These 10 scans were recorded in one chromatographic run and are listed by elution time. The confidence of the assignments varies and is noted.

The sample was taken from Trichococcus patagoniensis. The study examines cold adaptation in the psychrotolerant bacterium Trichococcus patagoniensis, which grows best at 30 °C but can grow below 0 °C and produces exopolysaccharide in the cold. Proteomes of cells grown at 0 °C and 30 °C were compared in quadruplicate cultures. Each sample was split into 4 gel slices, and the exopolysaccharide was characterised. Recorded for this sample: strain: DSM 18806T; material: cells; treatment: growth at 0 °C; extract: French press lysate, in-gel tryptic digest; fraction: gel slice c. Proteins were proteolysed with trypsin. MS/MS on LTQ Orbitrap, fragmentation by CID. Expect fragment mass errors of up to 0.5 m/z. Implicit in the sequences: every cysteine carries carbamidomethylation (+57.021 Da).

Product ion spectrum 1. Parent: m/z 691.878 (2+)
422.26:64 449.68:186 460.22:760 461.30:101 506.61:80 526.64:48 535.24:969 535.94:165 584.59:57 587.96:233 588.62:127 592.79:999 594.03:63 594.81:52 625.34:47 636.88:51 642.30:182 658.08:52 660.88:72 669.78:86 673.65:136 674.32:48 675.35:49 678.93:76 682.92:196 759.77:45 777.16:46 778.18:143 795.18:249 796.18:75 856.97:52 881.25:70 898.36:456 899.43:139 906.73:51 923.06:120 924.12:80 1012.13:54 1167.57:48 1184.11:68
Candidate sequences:
  VVN[Deamidated]GNPNVKPSTR (very likely)
Intensity explained: 77% | Source protein: Catabolite control protein A (C8U37_109115, A0A2T5IKK2) | Organism: Trichococcus patagoniensis | Observed mass: 1381.741 Da
Peak assignments:
422.26 64 unassigned
449.68 186 y(8)++
460.22 760 y(4)
461.30 101 y(4) iso1
506.61 80 y(9)++
526.64 48 unassigned
535.24 969 y(10)++
535.94 165 unassigned
584.59 57 unassigned
587.96 233 y(5)
588.62 127 unassigned
592.79 999 y(11)++
594.03 63 unassigned
594.81 52 unassigned
625.34 47 unassigned
636.88 51 unassigned
642.30 182 y(12)++
658.08 52 unassigned
660.88 72 unassigned
669.78 86 unassigned
673.65 136 unassigned
674.32 48 unassigned
675.35 49 unassigned
678.93 76 unassigned
682.92 196 prec-H2O++
759.77 45 unassigned
777.16 46 b(8)-H2O
778.18 143 b(8)-NH3
795.18 249 b(8)
796.18 75 b(8) iso1
856.97 52 unassigned
881.25 70 y(8)-NH3
898.36 456 y(8)
899.43 139 y(8) iso1
906.73 51 unassigned
923.06 120 b(9)
924.12 80 b(9) iso1
1012.13 54 unassigned
1167.57 48 unassigned
1184.11 68 unassigned

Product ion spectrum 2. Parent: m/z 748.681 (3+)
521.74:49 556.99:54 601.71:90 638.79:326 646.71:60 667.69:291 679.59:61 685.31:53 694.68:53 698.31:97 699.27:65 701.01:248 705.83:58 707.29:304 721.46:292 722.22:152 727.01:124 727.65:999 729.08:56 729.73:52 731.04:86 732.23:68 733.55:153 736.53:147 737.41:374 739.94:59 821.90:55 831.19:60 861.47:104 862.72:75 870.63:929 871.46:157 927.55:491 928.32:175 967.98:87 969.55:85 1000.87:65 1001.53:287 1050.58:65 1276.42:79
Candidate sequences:
  GSVM[Oxidation]NPNDHPHGGGEGKS[Formyl]PIGR (likely)
Observed mass: 2243.021 Da
Peak assignments:
521.74 49 y(11)++
556.99 54 y(5)
601.71 90 b(11)++ or b(18)+++
638.79 326 y(13)++
646.71 60 unassigned
667.69 291 y(19)+++
679.59 61 unassigned
685.31 53 y(6)
694.68 53 unassigned
698.31 97 y(14)-H2O++ or b(7)-H2O
699.27 65 unassigned
701.01 248 unassigned
705.83 58 unassigned
707.29 304 y(14)++
721.46 292 unassigned
722.22 152 unassigned
727.01 124 unassigned
727.65 999 unassigned
729.08 56 unassigned
729.73 52 y(21)+++
731.04 86 unassigned
732.23 68 unassigned
733.55 153 unassigned
736.53 147 unassigned
737.41 374 unassigned
739.94 59 unassigned
821.90 55 y(16)++
831.19 60 b(8)
861.47 104 y(17)-H2O++
862.72 75 unassigned
870.63 929 y(17)++
871.46 157 unassigned
927.55 491 y(18)++
928.32 175 unassigned
967.98 87 unassigned
969.55 85 unassigned
1000.87 65 y(19)++
1001.53 287 unassigned
1050.58 65 y(20)++
1276.42 79 y(13)

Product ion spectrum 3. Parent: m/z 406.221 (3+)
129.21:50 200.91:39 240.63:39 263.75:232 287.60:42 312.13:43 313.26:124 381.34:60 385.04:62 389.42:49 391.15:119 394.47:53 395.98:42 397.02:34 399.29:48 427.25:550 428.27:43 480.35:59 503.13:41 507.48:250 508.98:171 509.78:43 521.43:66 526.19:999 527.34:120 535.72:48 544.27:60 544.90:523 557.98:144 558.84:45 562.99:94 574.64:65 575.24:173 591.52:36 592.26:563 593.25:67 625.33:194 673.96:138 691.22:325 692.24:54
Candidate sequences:
  KAGYTAVVS[Formyl]HR (very likely)
Intensity explained: 71% | Source protein: Enolase (eno, A0A2T5IN80) | Organism: Trichococcus patagoniensis | Observed mass: 1215.641 Da
Peak assignments:
129.21 50 b(3)++
200.91 39 unassigned
240.63 39 unassigned
263.75 232 y(4)++
287.60 42 unassigned
312.13 43 y(2)
313.26 124 y(5)++
381.34 60 unassigned
385.04 62 unassigned
389.42 49 unassigned
391.15 119 unassigned
394.47 53 unassigned
395.98 42 b(8)++
397.02 34 unassigned
399.29 48 y(7)++
427.25 550 y(3)
428.27 43 y(3) iso1
480.35 59 unassigned
503.13 41 unassigned
507.48 250 unassigned
508.98 171 unassigned
509.78 43 unassigned
521.43 66 b(5)
526.19 999 y(4)
527.34 120 y(4) iso1
535.72 48 unassigned
544.27 60 unassigned
544.90 523 y(10)++
557.98 144 unassigned
558.84 45 unassigned
562.99 94 unassigned
574.64 65 unassigned
575.24 173 b(6)-NH3
591.52 36 unassigned
592.26 563 b(6)
593.25 67 b(6) iso1
625.33 194 y(5)
673.96 138 unassigned
691.22 325 b(7)
692.24 54 b(7) iso1

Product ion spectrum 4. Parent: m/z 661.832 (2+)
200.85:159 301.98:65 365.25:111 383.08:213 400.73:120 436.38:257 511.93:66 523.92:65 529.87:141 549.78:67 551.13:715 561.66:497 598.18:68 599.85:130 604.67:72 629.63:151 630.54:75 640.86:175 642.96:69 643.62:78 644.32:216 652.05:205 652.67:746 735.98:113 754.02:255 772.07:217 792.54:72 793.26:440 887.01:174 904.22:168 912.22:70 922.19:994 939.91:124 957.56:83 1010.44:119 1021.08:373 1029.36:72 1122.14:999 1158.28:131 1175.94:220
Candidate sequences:
  TVTVEEIN[Deamidated]AAM[Oxidation]K (near certain)
Intensity explained: 73% | Source protein: Glyceraldehyde-3-phosphate dehydrogenase (C8U37_105161, A0A2T5IN64) | Organism: Trichococcus patagoniensis | Observed mass: 1321.649 Da
Peak assignments:
200.85 159 b(2)
301.98 65 b(3)
365.25 111 unassigned
383.08 213 b(4)-H2O
400.73 120 unassigned
436.38 257 unassigned
511.93 66 b(5)-H2O
523.92 65 unassigned
529.87 141 b(5)
549.78 67 unassigned
551.13 715 y(5)
561.66 497 y(10)++
598.18 68 unassigned
599.85 130 unassigned
604.67 72 unassigned
629.63 151 unassigned
630.54 75 unassigned
640.86 175 b(6)-H2O
642.96 69 unassigned
643.62 78 unassigned
644.32 216 unassigned
652.05 205 unassigned
652.67 746 prec-H2O++
735.98 113 unassigned
754.02 255 b(7)-H2O
772.07 217 b(7)
792.54 72 unassigned
793.26 440 y(7)
887.01 174 b(8)
904.22 168 y(8)-H2O
912.22 70 unassigned
922.19 994 y(8)
939.91 124 unassigned
957.56 83 unassigned
1010.44 119 unassigned
1021.08 373 y(9)
1029.36 72 b(10)
1122.14 999 y(10)
1158.28 131 b(11)-H2O
1175.94 220 unassigned

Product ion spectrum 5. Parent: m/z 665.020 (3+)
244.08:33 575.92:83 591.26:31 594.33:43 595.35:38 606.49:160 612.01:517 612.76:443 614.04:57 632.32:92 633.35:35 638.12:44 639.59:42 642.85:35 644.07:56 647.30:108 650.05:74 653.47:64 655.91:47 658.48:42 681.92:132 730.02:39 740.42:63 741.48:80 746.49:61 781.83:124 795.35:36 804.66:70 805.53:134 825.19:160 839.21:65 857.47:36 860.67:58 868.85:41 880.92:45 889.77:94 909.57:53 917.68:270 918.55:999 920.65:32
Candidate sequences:
  SAGTS[Formyl]AQVLGQEGKYTLVR (toss-up)
  SAGT[Formyl]SAQVLGQEGKYTLVR (long shot)
  S[Formyl]AGTSAQVLGQEGKYTLVR (long shot)
The peaks do not settle the modification site.
Source protein: Large ribosomal subunit protein uL2 (rplB, A0A2T5IPC1) | Organism: Trichococcus patagoniensis | Observed mass: 1992.038 Da
Peak assignments, assuming the first:
244.08 33 unassigned
575.92 83 y(10)++
591.26 31 unassigned
594.33 43 unassigned
595.35 38 unassigned
606.49 160 y(17)-H2O+++
612.01 517 unassigned
612.76 443 unassigned
614.04 57 unassigned
632.32 92 y(11)++
633.35 35 unassigned
638.12 44 unassigned
639.59 42 unassigned
642.85 35 unassigned
644.07 56 unassigned
647.30 108 unassigned
650.05 74 unassigned
653.47 64 unassigned
655.91 47 unassigned
658.48 42 unassigned
681.92 132 y(12)++
730.02 39 unassigned
740.42 63 unassigned
741.48 80 unassigned
746.49 61 unassigned
781.83 124 y(14)++
795.35 36 unassigned
804.66 70 unassigned
805.53 134 unassigned
825.19 160 unassigned
839.21 65 y(15)++
857.47 36 unassigned
860.67 58 b(17)++
868.85 41 unassigned
880.92 45 unassigned
889.77 94 y(16)++
909.57 53 unassigned
917.68 270 unassigned
918.55 999 unassigned
920.65 32 unassigned

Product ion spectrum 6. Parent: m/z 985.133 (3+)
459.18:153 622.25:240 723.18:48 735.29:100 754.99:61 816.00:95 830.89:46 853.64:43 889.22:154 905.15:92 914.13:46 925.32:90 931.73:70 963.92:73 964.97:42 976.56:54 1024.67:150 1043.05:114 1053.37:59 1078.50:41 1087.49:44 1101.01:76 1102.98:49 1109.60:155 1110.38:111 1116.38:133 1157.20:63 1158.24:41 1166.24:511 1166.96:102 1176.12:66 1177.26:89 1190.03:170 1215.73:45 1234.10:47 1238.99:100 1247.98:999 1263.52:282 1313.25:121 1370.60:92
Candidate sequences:
  AAADVFM[Dioxidation]MPHDQVGQM[Oxidation]AEAGLLYPNTK (toss-up)
  AAADVFMM[Dioxidation]PHDQVGQM[Oxidation]AEAGLLYPNTK (toss-up)
The peaks do not settle the modification site.
Source protein: Carbohydrate ABC transporter substrate-binding protein (CUT1 family) (C8U37_104100, A0A2T5INT0) | Organism: Trichococcus patagoniensis | Observed mass: 2952.377 Da
Peak assignments, assuming the first:
459.18 153 y(4)
622.25 240 y(5)
723.18 48 b(13)++
735.29 100 y(6)
754.99 61 y(14)++
816.00 95 b(15)++
830.89 46 unassigned
853.64 43 unassigned
889.22 154 b(16)++
905.15 92 y(8)
914.13 46 y(24)+++
925.32 90 b(17)++
931.73 70 unassigned
963.92 73 unassigned
964.97 42 unassigned
976.56 54 y(9)
1024.67 150 b(19)++
1043.05 114 y(19)++
1053.37 59 b(20)++
1078.50 41 unassigned
1087.49 44 y(10)-H2O
1101.01 76 b(21)-H2O++
1102.98 49 unassigned
1109.60 155 unassigned
1110.38 111 unassigned
1116.38 133 unassigned
1157.20 63 unassigned
1158.24 41 unassigned
1166.24 511 b(22)++
1166.96 102 unassigned
1176.12 66 unassigned
1177.26 89 unassigned
1190.03 170 y(21)++
1215.73 45 unassigned
1234.10 47 unassigned
1238.99 100 b(23)-H2O++
1247.98 999 b(23)++
1263.52 282 y(22)++
1313.25 121 y(23)++
1370.60 92 y(24)++

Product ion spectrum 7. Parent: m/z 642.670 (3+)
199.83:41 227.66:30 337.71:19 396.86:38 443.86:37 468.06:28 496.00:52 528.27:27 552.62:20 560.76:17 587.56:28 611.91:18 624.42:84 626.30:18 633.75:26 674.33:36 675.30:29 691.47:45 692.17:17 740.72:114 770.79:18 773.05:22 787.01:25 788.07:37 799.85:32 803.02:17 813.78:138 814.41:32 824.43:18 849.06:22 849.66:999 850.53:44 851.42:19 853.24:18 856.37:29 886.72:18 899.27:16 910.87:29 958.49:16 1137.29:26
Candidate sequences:
  NIAFVSASLSNPIN[Deamidated]GQHR (toss-up)
  NIAFVSASLSNPINGQ[Deamidated]HR (long shot)
The peaks do not settle the modification site.
Observed mass: 1924.988 Da
Peak assignments, assuming the first:
199.83 41 unassigned
227.66 30 unassigned
337.71 19 unassigned
396.86 38 unassigned
443.86 37 unassigned
468.06 28 unassigned
496.00 52 b(10)++
528.27 27 b(5)-NH3
552.62 20 unassigned
560.76 17 unassigned
587.56 28 unassigned
611.91 18 unassigned
624.42 84 unassigned
626.30 18 unassigned
633.75 26 unassigned
674.33 36 unassigned
675.30 29 unassigned
691.47 45 y(13)++
692.17 17 unassigned
740.72 114 y(14)++
770.79 18 unassigned
773.05 22 unassigned
787.01 25 unassigned
788.07 37 unassigned
799.85 32 unassigned
803.02 17 unassigned
813.78 138 unassigned
814.41 32 y(15)++
824.43 18 unassigned
849.06 22 unassigned
849.66 999 y(16)++
850.53 44 unassigned
851.42 19 unassigned
853.24 18 unassigned
856.37 29 unassigned
886.72 18 unassigned
899.27 16 unassigned
910.87 29 unassigned
958.49 16 unassigned
1137.29 26 unassigned

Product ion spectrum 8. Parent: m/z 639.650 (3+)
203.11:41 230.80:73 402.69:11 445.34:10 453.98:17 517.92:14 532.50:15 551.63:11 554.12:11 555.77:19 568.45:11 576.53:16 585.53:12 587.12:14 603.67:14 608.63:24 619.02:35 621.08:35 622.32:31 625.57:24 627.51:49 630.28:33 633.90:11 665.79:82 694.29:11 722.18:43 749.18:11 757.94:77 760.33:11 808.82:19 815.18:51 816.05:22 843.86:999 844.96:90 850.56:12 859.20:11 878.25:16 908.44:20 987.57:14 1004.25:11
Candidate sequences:
  TEGDAIDLSHALAYTS[Formyl]PK (toss-up)
  TEGDAIDLSHALAYT[Formyl]SPK (long shot)
  TEGDAIDLS[Formyl]HALAYTSPK (long shot)
The peaks do not settle the modification site.
Source protein: L-lactate dehydrogenase (ldh, A0A2T5IPC0) | Organism: Trichococcus patagoniensis | Observed mass: 1915.928 Da
Peak assignments, assuming the first:
203.11 41 a(2)
230.80 73 unassigned
402.69 11 unassigned
445.34 10 unassigned
453.98 17 unassigned
517.92 14 unassigned
532.50 15 unassigned
551.63 11 unassigned
554.12 11 unassigned
555.77 19 unassigned
568.45 11 unassigned
576.53 16 unassigned
585.53 12 unassigned
587.12 14 unassigned
603.67 14 unassigned
608.63 24 y(11)++
619.02 35 unassigned
621.08 35 unassigned
622.32 31 unassigned
625.57 24 unassigned
627.51 49 unassigned
630.28 33 unassigned
633.90 11 unassigned
665.79 82 y(12)++
694.29 11 unassigned
722.18 43 y(13)++
749.18 11 unassigned
757.94 77 y(14)++
760.33 11 unassigned
808.82 19 unassigned
815.18 51 b(8)
816.05 22 b(8) iso1
843.86 999 y(16)++
844.96 90 unassigned
850.56 12 unassigned
859.20 11 unassigned
878.25 16 unassigned
908.44 20 unassigned
987.57 14 unassigned
1004.25 11 unassigned

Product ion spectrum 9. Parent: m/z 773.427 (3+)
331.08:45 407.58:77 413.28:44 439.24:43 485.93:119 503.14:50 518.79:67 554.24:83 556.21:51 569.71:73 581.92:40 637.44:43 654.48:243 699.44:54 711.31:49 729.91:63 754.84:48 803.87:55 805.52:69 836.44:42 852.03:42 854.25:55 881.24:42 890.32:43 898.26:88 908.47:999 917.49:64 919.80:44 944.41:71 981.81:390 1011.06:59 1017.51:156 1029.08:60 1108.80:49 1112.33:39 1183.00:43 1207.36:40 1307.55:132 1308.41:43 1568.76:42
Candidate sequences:
  IGNAM[Oxidation]PLANIPVGTVIHNIETK (very likely)
Intensity explained: 63% | Source protein: Large ribosomal subunit protein uL2 (rplB, A0A2T5IPC1) | Organism: Trichococcus patagoniensis | Observed mass: 2317.259 Da
Peak assignments:
331.08 45 unassigned
407.58 77 unassigned
413.28 44 unassigned
439.24 43 unassigned
485.93 119 b(5)-NH3
503.14 50 b(5)
518.79 67 unassigned
554.24 83 unassigned
556.21 51 y(10)++
569.71 73 unassigned
581.92 40 unassigned
637.44 43 unassigned
654.48 243 y(12)++
699.44 54 unassigned
711.31 49 unassigned
729.91 63 unassigned
754.84 48 unassigned
803.87 55 unassigned
805.52 69 unassigned
836.44 42 y(7)-H2O
852.03 42 unassigned
854.25 55 y(7)
881.24 42 b(9)-NH3
890.32 43 unassigned
898.26 88 b(9)
908.47 999 y(17)++
917.49 64 unassigned
919.80 44 unassigned
944.41 71 unassigned
981.81 390 y(18)++
1011.06 59 unassigned
1017.51 156 y(19)++
1029.08 60 unassigned
1108.80 49 unassigned
1112.33 39 unassigned
1183.00 43 unassigned
1207.36 40 b(12)
1307.55 132 y(12)
1308.41 43 y(12) iso1
1568.76 42 unassigned

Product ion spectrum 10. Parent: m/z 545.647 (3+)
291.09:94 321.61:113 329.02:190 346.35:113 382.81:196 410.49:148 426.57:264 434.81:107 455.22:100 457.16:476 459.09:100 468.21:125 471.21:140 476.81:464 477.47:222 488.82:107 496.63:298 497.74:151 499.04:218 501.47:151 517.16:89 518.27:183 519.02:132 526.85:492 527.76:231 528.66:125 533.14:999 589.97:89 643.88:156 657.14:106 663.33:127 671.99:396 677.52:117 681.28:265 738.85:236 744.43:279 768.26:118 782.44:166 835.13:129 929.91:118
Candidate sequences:
  QSIPITVLTGYLGSGK isolated at M+1 (likely)
Observed mass: 1633.919 Da (M+1 peak)
Peak assignments:
291.09 94 y(3)
321.61 113 unassigned
329.02 190 b(3)
346.35 113 unassigned
382.81 196 unassigned
410.49 148 unassigned
426.57 264 unassigned
434.81 107 unassigned
455.22 100 unassigned
457.16 476 unassigned
459.09 100 unassigned
468.21 125 unassigned
471.21 140 unassigned
476.81 464 unassigned
477.47 222 b(9)++
488.82 107 unassigned
496.63 298 unassigned
497.74 151 unassigned
499.04 218 unassigned
501.47 151 unassigned
517.16 89 unassigned
518.27 183 unassigned
519.02 132 unassigned
526.85 492 unassigned
527.76 231 unassigned
528.66 125 unassigned
533.14 999 unassigned
589.97 89 unassigned
643.88 156 b(12)++
657.14 106 unassigned
663.33 127 y(7)-H2O or b(13)-H2O++
671.99 396 unassigned
677.52 117 unassigned
681.28 265 y(7)
738.85 236 unassigned
744.43 279 b(15)++ or y(15)-H2O++
768.26 118 unassigned
782.44 166 y(8)
835.13 129 unassigned
929.91 118 unassigned